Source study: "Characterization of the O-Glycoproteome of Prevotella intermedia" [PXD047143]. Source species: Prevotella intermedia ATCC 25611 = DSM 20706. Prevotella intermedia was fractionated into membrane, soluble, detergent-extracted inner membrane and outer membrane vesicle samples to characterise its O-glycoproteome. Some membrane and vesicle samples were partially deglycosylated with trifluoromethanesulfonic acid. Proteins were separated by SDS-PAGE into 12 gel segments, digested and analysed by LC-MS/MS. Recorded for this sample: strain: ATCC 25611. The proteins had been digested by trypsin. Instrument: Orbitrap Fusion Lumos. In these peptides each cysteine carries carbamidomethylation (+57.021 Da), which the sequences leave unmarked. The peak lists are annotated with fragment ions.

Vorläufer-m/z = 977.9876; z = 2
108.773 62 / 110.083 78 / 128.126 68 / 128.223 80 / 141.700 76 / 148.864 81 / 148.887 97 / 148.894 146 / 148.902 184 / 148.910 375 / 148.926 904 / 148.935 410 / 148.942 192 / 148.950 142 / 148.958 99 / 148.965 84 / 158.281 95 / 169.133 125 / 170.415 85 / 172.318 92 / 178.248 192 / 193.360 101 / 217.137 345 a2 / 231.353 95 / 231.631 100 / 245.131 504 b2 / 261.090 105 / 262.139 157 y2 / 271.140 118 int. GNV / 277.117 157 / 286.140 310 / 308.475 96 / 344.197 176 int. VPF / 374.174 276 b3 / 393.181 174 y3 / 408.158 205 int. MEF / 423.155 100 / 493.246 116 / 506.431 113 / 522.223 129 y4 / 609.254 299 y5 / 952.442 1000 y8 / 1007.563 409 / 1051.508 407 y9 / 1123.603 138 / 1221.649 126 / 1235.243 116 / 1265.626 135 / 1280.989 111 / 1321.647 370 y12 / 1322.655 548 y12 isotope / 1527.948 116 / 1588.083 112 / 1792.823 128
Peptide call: LMEFLGNVVPFVSEMDK, very high
PTMs: none
Chemical formula: C89H139N19O26S2
Monoisotopic mass: 1953.9580 Da
Precursor error: +1.3 ppm
Intensity explained: 43%
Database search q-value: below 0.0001
Measured neutral mass: 1953.961 Da
Order not shown by the fragments: L1-M2, F4-L5, G6-V8, P10-V12, D16-K17